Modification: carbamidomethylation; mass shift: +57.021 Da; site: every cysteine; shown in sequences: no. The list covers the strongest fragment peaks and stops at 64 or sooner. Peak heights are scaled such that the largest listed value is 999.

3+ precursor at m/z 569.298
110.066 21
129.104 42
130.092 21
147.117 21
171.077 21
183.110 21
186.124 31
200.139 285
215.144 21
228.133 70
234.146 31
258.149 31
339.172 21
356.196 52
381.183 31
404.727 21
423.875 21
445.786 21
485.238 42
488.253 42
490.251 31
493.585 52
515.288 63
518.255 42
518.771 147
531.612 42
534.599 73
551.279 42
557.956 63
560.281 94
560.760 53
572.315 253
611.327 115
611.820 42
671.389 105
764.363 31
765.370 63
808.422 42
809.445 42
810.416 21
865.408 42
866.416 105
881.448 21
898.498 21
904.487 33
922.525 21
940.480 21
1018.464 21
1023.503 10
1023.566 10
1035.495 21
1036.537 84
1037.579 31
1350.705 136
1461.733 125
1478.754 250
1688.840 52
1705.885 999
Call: NLQEGKPMHVGPVSGR [99%]
Theoretical neutral mass: 1704.8730 Da
Matched intensity: 69%
Bond coverage: 8 of 15
Residues whose order the peaks leave open: N1-L2, G5-K6, P7-M8, P12-R16
Ion assignments:
110.066 21 ?
129.104 42 ?
130.092 21 ?
147.117 21 ?
171.077 21 ?
183.110 21 ?
186.124 31 int(GK)
200.139 285 a(2)
215.144 21 ?
228.133 70 b(2)
234.146 31 ?
258.149 31 y(5)++
339.172 21 b(3)-NH3
356.196 52 b(3)
381.183 31 ?
404.727 21 y(8)++
423.875 21 ?
445.786 21 ?
485.238 42 b(4)
488.253 42 ?
490.251 31 ?
493.585 52 y(14)+++
515.288 63 y(5)
518.255 42 b(9)++
518.771 147 y(10)++
531.612 42 ?
534.599 73 ?
551.279 42 ?
557.956 63 ?
560.281 94 ?
560.760 53 ?
572.315 253 y(6)
611.327 115 y(12)++
611.820 42 ?
671.389 105 y(7)
764.363 31 ?
765.370 63 ?
808.422 42 ?
809.445 42 ?
810.416 21 ?
865.408 42 ?
866.416 105 ?
881.448 21 ?
898.498 21 ?
904.487 33 ?
922.525 21 ?
940.480 21 ?
1018.464 21 b(9)-NH3
1023.503 10 ?
1023.566 10 ?
1035.495 21 b(9)
1036.537 84 y(10)
1037.579 31 ?
1350.705 136 y(13)
1461.733 125 y(14)-NH3
1478.754 250 y(14)
1688.840 52 ?
1705.885 999 prec

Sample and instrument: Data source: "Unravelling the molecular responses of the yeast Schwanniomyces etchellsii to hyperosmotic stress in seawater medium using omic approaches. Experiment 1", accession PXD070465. Conditions of this sample: organism: Schwanniomyces etchellsii; strain: CECT 11406; material: yeast cells. The proteins had been digested by trypsin. The mass spectrometer was TripleTOF 6600+.